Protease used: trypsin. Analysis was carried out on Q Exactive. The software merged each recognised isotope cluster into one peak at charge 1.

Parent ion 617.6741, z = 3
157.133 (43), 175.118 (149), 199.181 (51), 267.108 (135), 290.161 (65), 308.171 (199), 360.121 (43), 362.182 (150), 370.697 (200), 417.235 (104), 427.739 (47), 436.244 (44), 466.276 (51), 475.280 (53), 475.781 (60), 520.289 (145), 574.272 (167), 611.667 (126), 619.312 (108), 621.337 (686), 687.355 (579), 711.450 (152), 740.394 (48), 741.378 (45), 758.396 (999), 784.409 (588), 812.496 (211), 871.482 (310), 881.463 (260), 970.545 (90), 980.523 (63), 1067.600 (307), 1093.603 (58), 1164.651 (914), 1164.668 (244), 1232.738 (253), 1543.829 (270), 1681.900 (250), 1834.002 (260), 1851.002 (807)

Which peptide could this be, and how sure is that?
  IGHHELPPVLHTTMLR 99%

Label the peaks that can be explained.
758.396 y(6)+, 1164.651 y(10)+, 1851.002 p+, 621.337 y(5)+, 784.409 b(7)+, 687.355 b(6)+, 871.482 y(7)+, 1067.600 y(9)+, 1543.829 y(13)+, 881.463 b(8)+, 370.697 y(6)-H2O++, 308.171 b(3)+, 574.272 b(5)+, 175.118 y(1)+, 520.289 y(4)+, 267.108 HE internal, 611.667 p-H2O+++, 970.545 y(8)+, 290.161 b(3)-H2O+, 980.523 b(9)+, 1093.603 b(10)+, 741.378 y(6)-NH3+, 436.244 y(7)++

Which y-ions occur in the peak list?
y1, y4, y5, y6, y7, y8, y9, y10 and y13.

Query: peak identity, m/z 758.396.
What appears at m/z 758.396 is y(6)+, namely the last 6 residues (HTTMLR), charge 1+.